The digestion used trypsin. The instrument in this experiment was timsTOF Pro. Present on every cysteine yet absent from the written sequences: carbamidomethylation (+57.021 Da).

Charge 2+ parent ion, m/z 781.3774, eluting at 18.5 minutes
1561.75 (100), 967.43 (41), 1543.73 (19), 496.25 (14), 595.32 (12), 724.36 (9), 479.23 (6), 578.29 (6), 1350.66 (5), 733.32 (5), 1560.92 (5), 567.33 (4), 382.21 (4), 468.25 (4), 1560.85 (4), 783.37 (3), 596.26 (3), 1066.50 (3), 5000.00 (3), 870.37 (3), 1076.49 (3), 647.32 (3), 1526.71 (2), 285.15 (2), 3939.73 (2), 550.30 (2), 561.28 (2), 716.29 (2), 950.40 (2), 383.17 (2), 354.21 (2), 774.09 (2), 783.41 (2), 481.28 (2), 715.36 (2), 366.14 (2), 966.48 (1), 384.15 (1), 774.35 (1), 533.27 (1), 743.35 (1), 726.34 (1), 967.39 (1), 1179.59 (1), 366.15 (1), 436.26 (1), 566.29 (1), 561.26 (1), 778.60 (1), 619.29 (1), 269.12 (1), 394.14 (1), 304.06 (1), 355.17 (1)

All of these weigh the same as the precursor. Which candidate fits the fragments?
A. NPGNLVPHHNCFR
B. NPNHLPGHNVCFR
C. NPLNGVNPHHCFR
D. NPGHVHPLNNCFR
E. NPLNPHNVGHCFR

A fits best.

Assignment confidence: 0.99
Peak labels:
596.26,y4
733.32,y5 +H
870.37,y6 +H
967.43,y7 +P
1066.50,y8 +V
1179.59,y9 +L
647.32,y10 2+ +N
1350.66,y11 +G
724.36,y12 2+ +P
383.17,b4
496.25,b5 +L
595.32,b6 +V
966.48,b9 +PHH
716.29,y5-NH3
950.40,y7-NH3
366.14,b4-NH3
479.23,b5-NH3
578.29,b6-NH3
567.33,a6
1561.75,p
382.21,internal PGNL
481.28,internal PGNLV